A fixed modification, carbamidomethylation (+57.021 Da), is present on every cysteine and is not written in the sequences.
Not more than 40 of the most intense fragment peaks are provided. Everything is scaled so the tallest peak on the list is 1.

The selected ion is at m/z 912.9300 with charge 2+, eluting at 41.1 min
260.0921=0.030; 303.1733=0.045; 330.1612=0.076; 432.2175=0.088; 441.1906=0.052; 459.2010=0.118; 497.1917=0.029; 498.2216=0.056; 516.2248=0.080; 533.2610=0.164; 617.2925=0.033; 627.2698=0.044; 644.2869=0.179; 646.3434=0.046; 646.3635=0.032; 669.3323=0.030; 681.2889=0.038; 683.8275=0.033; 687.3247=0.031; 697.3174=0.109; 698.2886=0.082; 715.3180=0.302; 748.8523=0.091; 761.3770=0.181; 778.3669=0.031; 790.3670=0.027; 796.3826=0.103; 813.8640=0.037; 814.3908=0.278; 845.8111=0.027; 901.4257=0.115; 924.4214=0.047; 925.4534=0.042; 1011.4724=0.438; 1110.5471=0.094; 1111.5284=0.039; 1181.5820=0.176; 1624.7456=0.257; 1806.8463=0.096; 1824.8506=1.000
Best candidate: SLEEGQAVSYDLTEGAR (99%)
Modified residues: none
Theoretical neutral mass: 1823.8537 Da
Error: -4.5 ppm
Explained intensity: 88%
Backbone bonds with an ion: 13 of 16
Marked peaks: {"y3": 303.17, "y4": 432.22, "y5": 533.26, "y6": 646.34, "y7": 761.38, "y8": 924.42, "y9": 1011.47, "y10": 1110.55, "y11": 1181.58, "y13++": 683.83, "y15": 1624.75, "b3": 330.16, "b4": 459.20, "b5": 516.22, "b6": 644.29, "b7": 715.32, "b8": 814.39, "b9": 901.43, "b4-H2O": 441.19, "b5-H2O": 498.22, "b6-NH3": 627.27, "b7-H2O": 697.32, "b7-NH3": 698.29, "b8-H2O": 796.38, "a7": 687.32, "p": 1824.85}

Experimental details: The sample was digested using trypsin.